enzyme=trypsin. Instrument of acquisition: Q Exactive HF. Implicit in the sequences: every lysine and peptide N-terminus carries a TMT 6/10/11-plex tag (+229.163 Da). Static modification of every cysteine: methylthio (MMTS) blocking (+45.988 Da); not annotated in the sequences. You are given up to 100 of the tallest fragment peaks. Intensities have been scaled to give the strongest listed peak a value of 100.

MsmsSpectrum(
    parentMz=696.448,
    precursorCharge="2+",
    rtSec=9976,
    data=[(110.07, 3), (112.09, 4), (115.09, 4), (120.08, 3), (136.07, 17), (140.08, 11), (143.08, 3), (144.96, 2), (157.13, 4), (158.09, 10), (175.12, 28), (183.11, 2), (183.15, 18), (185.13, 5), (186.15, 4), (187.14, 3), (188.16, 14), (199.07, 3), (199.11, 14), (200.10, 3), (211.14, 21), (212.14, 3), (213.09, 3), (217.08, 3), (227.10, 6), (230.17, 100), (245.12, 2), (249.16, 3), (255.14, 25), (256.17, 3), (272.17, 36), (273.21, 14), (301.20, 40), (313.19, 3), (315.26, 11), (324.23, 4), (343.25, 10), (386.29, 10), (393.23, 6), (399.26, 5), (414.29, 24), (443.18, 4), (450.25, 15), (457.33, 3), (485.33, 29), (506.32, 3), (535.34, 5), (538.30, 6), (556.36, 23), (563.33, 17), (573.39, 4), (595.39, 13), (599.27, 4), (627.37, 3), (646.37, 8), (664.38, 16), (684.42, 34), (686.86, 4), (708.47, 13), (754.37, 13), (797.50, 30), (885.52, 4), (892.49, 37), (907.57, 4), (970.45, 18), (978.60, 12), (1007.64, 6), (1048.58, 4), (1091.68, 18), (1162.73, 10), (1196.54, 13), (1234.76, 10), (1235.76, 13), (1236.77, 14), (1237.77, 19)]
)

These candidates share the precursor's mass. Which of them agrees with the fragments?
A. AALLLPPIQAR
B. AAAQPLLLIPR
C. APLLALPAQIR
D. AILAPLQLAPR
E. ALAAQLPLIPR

Answer: E
b and y ions matched in the spectrum: 5 for A, 5 for B, 3 for C, 6 for D and 14 for E.

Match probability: 0.99
Peak identities: tag ion at 230.17; b1 at 301.20; y2 at 272.17; b5 at 684.42; b6 at 797.50; b3 at 485.33; y1 at 175.12; y2-NH3 at 255.14; b2 at 414.29; b4 at 556.36; internal-LP at 211.14; y10 at 1091.68; internal-LP-CO at 183.15; a1 at 273.21; y5 at 595.39; y6 at 708.47; y9 at 978.60; a2 at 386.29; y1-NH3 at 158.09; b8 at 1007.64; internal-LA at 185.13; y8 at 907.57; immonium R-NH3 at 112.09; internal-LPL at 324.23; internal-LA-CO at 157.13; internal-AA-CO at 115.09; a3 at 457.33; internal-LAA at 256.17; internal-AQL at 313.19; internal-AQ at 200.10; internal-AA at 143.08